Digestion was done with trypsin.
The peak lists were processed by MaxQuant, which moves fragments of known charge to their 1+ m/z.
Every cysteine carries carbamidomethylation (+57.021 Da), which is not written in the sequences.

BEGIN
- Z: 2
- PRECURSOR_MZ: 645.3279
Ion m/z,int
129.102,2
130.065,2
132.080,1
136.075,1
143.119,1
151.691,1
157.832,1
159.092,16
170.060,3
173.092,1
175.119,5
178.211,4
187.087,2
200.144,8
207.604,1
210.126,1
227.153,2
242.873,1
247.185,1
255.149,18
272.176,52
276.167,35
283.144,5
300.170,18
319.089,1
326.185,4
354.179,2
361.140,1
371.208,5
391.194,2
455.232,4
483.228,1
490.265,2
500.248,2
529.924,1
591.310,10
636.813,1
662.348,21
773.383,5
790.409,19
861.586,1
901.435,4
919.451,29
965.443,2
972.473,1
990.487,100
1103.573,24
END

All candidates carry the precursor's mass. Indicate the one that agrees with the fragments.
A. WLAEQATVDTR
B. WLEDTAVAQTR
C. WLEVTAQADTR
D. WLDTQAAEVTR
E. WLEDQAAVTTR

Choice A (WLAEQATVDTR). The counts of b and y ions that match are 13 for A, 5 for B, 6 for C, 5 for D and 5 for E.

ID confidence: 0.99
What each peak is: 990.487 = y9, 272.176 = a2, 276.167 = y2, 919.451 = y8, 1103.573 = y10, 662.348 = y6, 790.409 = y7, 300.170 = b2, 159.092 = imm W, 591.310 = y5, 773.383 = y7-NH3, 371.208 = b3, 175.119 = y1, 901.435 = y8-H2O, 391.194 = y3, 490.265 = y4, 500.248 = b4, 636.813 = precursor-NH3++, 972.473 = y9-H2O, 173.092 = int. AT